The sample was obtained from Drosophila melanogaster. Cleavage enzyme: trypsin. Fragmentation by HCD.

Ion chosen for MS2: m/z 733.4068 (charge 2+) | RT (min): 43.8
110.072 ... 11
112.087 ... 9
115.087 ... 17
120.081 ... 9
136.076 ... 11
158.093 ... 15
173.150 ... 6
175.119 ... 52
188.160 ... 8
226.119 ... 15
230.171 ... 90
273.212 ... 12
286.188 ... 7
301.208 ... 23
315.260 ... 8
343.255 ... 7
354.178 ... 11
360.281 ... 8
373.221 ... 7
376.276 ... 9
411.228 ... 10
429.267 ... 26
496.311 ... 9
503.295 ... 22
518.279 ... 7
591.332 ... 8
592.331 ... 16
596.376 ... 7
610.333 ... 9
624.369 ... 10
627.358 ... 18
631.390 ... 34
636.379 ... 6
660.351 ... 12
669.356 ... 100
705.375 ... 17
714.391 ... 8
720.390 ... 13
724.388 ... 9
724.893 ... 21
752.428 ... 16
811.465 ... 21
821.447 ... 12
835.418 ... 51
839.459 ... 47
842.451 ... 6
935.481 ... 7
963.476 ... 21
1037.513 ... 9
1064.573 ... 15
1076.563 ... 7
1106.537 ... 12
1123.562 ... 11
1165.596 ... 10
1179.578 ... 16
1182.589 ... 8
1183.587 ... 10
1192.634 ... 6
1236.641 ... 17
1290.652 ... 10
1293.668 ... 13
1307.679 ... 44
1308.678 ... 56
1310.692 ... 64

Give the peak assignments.
y1+ +R at 175.12; y5+ at 627.36; y6+ +S at 714.39; y7+ +Q at 842.45; y9+ +H(+15.99)Q at 1123.56; b1+ +(+229.16)-L at 343.26; b2+ +H(+15.99) at 496.31; b3+ +Q at 624.37; b4+ +Q at 752.43; b5+ +S at 839.46; b7+ +PQ at 1064.57; b8+ +Q at 1192.63; y1-NH3+ at 158.09; y5-NH3+ at 610.33; y9-NH3+ at 1106.54; b5-H2O+ at 821.45; b5-H2O++ at 411.23; a1+ at 315.26; a3+ at 596.38; a5+ at 811.47; precursor-NH3++ at 724.89; int PQQ at 354.18; immonium H at 110.07; immonium R-NH3 at 112.09; intact tag at 230.17

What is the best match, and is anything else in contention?
(+229.16)-LH(+15.99)QQSPQQVR (probable, 90%)

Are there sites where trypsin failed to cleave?
Count: 0.

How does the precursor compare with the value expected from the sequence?
m/z calculated: 733.4073. Resulting error: -0.7 ppm.

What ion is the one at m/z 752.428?
The peak at m/z 752.428 belongs to b4+, i.e. the first 4 residues (LHQQ), charge 1+.